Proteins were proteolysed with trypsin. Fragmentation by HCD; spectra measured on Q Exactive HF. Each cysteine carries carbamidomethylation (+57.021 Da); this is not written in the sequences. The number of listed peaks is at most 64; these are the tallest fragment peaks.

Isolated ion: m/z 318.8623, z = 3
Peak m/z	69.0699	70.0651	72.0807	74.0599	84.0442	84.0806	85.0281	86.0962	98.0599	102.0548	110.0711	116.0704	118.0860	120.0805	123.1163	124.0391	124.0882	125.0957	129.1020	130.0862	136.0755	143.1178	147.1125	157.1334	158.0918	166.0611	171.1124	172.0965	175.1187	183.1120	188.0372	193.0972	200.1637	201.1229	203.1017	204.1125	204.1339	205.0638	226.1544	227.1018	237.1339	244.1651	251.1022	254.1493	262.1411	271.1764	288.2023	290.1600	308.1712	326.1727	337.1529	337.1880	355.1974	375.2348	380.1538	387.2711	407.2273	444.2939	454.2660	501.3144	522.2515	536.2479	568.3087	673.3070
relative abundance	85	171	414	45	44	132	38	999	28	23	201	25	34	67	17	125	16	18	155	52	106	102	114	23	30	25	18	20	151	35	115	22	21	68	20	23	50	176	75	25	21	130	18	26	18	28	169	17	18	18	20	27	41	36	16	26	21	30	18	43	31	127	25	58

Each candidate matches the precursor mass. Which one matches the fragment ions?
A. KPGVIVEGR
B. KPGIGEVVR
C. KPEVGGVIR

C = KPEVGGVIR.

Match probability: 0.99
Peak assignments: 70.0651 imm. P; 72.0807 imm. V; 84.0442 imm. E-18; 84.0806 imm. K-17; 86.0962 imm. L/I; 102.0548 imm. E; 158.0918 y1-17; 175.1187 y1; 226.1544 b2; 227.1018 internal PE; 271.1764 y2-17; 288.2023 y2; 326.1727 internal PEV; 337.1880 b3-18; 355.1974 b3; 387.2711 y3; 444.2939 y4; 454.2660 b4; 501.3144 y5; 568.3087 b6